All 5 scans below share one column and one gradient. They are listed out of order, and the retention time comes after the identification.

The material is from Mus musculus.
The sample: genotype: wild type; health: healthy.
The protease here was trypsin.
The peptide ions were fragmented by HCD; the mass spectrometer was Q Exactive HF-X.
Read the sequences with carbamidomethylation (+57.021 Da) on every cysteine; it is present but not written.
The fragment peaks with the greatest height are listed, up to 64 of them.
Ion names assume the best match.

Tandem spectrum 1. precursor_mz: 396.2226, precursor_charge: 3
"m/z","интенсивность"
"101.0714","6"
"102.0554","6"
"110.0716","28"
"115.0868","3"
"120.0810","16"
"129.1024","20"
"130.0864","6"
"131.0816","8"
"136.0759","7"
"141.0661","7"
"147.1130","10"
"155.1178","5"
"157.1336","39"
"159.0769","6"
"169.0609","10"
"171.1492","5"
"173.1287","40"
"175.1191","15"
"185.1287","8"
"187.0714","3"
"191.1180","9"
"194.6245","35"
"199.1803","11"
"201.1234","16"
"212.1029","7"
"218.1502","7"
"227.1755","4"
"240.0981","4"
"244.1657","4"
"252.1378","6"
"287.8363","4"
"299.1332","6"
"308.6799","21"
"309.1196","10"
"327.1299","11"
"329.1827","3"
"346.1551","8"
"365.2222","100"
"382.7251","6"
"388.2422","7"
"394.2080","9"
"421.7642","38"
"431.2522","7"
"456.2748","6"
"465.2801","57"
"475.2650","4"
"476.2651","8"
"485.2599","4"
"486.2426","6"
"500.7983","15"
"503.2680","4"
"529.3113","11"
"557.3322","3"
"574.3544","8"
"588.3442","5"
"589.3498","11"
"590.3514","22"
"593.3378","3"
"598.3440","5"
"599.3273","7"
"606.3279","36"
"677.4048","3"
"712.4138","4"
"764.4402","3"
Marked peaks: 175.1191 = y1 +R, 388.2422 = y3 +GR, 194.6245 = y3^2+, 503.2680 = y4 +D, 252.1378 = y4^2+, 308.6799 = y5^2+ +L, 365.2222 = y6^2+ +L, 421.7642 = y7^2+ +I, 465.2801 = y8^2+ +S, 500.7983 = y9^2+ +A, 529.3113 = y10^2+ +G, 187.0714 = b2 +EG, 485.2599 = y4-18, 486.2426 = y4-17, 598.3440 = y5-18, 599.3273 = y5-17, 712.4138 = y6-17, 456.2748 = y8-18^2+, 169.0609 = b2-18, 240.0981 = b3-18, 327.1299 = b4-18, 102.0554 = a1, 159.0769 = a2, 173.1287 = internal SI-28, 199.1803 = internal IL-28, 201.1234 = internal SI, 227.1755 = internal IL, 329.1827 = internal GASI
Suggested sequence: EGASILLDGRR
Chance of being right: 0.99
Other contenders: n/a
Recorded at 53.4 min

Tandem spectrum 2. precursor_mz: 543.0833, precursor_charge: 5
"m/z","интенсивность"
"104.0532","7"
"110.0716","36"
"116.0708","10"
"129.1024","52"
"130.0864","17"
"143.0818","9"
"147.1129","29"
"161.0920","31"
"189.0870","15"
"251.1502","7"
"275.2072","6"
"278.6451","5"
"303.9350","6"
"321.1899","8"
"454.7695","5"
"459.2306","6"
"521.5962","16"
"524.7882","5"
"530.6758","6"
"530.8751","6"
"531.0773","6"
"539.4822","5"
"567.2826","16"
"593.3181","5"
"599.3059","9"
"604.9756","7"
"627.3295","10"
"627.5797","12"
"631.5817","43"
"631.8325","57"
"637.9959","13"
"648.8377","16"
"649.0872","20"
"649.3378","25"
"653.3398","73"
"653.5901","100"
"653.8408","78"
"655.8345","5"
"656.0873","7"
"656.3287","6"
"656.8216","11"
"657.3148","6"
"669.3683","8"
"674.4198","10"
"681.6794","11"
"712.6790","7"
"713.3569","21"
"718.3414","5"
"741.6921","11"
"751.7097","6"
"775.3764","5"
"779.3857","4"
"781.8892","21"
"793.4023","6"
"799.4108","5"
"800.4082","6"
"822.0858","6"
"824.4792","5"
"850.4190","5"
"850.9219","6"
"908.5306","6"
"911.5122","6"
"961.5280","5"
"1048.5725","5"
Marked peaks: 147.1129 = y1 +K, 275.2072 = y2 +K, 674.4198 = y6, 908.5306 = y8 +PH, 454.7695 = y8^2+, 599.3059 = y10^2+ +EC, 656.8216 = y11^2+ +D, 713.3569 = y12^2+ +L, 781.8892 = y13^2+ +H, 521.5962 = y13^3+, 850.4190 = y14^2+ +H, 567.2826 = y14^3+, 604.9756 = y15^3+ +I, 637.9959 = y16^3+ +V, 681.6794 = y17^3+ +M, 189.0870 = b2 +TS, 459.2306 = b4 +NR, 278.6451 = b5^2+ +P, 669.3683 = b6 +L, 800.4082 = b7 +M, 775.3764 = b20^3+, 129.1024 = y1-18, 130.0864 = y1-17, 161.0920 = a2, 539.4822 = parent-18^5+, 104.0532 = imm(M), 110.0716 = imm(H), 850.9219 = y14^2+ isotope
Suggested sequence: TSNRPLMVIHHLDECPHSQALKK
Chance of being right: 0.99
Other contenders: n/a
Recorded at 49.5 min

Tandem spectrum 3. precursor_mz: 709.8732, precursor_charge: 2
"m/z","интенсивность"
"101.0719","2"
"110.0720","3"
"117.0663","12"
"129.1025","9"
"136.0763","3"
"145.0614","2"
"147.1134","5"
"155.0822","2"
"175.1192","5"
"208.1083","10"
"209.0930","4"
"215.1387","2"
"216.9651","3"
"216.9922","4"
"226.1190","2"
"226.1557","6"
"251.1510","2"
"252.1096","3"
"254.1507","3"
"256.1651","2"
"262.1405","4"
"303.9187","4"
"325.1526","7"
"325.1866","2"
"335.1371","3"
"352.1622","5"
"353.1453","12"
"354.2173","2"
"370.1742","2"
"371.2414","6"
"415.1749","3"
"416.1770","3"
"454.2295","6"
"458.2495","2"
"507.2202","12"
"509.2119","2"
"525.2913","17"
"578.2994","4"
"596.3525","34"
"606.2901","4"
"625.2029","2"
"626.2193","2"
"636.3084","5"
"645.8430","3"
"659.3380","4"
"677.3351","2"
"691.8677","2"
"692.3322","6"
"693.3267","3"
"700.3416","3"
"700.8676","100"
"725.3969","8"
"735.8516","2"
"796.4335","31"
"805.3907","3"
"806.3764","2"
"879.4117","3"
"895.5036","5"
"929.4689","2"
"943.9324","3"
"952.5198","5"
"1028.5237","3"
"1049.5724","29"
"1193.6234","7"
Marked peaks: 175.1192 = y1 +R, 371.2414 = y3 +PV, 596.3525 = y6 +PGA, 725.3969 = y7 +E, 796.4335 = y8 +A, 895.5036 = y9 +V, 952.5198 = y10 +G, 1049.5724 = y11 +P, 525.2913 = y11^2+, 1193.6234 = y13 +GS, 645.8430 = y14^2+ +P, 226.1190 = b2 +QP, 370.1742 = b4 +GS, 354.2173 = y3-17, 208.1083 = b2-18, 209.0930 = b2-17, 352.1622 = b4-18, 353.1453 = b4-17, 507.2202 = b6-17, 606.2901 = b7-17, 677.3351 = b8-17, 805.3907 = b9-18, 806.3764 = b9-17, 101.0719 = a1, 700.8676 = parent-18^2+, 117.0663 = internal GS-28, 145.0614 = internal GS, 155.0822 = internal PG, 254.1507 = internal PGV, 325.1866 = internal PGVA, 454.2295 = internal PGVAE
Suggested sequence: QPGSPGVAEPGAPVR
Chance of being right: 0.99
Other contenders: n/a
Recorded at 45.9 min

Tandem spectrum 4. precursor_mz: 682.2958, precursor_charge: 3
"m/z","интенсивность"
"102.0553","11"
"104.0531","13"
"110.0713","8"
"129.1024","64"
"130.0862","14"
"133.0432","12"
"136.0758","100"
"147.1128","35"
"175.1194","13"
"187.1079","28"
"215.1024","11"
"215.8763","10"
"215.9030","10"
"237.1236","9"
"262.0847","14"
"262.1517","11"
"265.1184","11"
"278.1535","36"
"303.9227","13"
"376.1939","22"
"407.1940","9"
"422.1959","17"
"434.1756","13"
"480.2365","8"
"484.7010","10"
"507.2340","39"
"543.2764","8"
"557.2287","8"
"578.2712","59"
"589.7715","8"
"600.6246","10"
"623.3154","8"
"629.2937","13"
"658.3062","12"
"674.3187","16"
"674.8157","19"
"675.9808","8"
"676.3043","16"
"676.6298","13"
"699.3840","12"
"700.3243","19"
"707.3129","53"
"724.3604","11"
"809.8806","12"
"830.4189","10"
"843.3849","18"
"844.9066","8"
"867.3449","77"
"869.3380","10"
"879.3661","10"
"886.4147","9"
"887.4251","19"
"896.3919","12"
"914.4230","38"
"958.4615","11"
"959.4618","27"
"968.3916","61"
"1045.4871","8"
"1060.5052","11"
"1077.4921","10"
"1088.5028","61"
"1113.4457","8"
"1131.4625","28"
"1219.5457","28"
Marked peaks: 175.1194 = y1 +R, 262.1517 = y2 +S, 376.1939 = y3 +N, 507.2340 = y4 +M, 578.2712 = y5 +A, 707.3129 = y6 +E, 867.3449 = y7 +C, 434.1756 = y7^2+, 968.3916 = y8 +T, 484.7010 = y8^2+, 1131.4625 = y9 +Y, 215.1024 = b2 +DV, 543.2764 = b5 +KEA, 658.3062 = b6 +D, 843.3849 = b8 +QG, 422.1959 = b8^2+, 914.4230 = b9 +A, 1077.4921 = b10 +Y, 589.7715 = b11^2+ +T, 1113.4457 = y9-18, 557.2287 = y9-18^2+, 187.1079 = a2, 237.1236 = internal YT-28, 262.0847 = internal TC, 265.1184 = internal YT, 102.0553 = imm(E), 104.0531 = imm(M), 133.0432 = imm(C(cam)), 136.0758 = imm(Y)
Suggested sequence: DVKEADQGAYTCEAMNSR
Chance of being right: 0.99
Other contenders: n/a
Recorded at 47.0 min

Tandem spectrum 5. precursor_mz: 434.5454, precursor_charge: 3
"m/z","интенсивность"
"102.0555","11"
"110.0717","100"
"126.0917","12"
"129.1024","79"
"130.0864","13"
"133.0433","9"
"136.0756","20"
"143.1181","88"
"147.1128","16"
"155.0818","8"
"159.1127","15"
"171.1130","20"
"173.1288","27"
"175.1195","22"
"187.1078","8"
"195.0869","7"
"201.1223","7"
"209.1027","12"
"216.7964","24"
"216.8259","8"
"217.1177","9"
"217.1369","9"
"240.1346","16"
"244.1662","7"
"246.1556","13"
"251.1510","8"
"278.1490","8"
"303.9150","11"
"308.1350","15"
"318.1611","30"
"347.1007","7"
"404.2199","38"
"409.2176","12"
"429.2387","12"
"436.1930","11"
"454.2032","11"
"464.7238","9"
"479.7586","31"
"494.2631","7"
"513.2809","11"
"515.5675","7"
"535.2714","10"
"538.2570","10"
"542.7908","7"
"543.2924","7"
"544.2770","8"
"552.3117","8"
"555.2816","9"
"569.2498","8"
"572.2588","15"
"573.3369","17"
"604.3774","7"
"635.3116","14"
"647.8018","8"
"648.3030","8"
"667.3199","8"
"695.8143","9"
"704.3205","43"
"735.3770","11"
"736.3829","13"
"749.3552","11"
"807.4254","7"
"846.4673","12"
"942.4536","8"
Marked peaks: 175.1195 = y1 +R, 409.2176 = y3 +AY, 538.2570 = y4 +E, 635.3116 = y5 +P, 318.1611 = y5^2+, 749.3552 = y7 +GG, 209.1027 = b2 +HA, 454.2032 = b5 +SAS, 667.3199 = b8 +VGG, 436.1930 = b5-18, 102.0555 = imm(E), 110.0717 = imm(H), 136.0756 = imm(Y)
Suggested sequence: HASASVGGPEAYR
Chance of being right: 0.99
Other contenders: n/a
Recorded at 33.5 min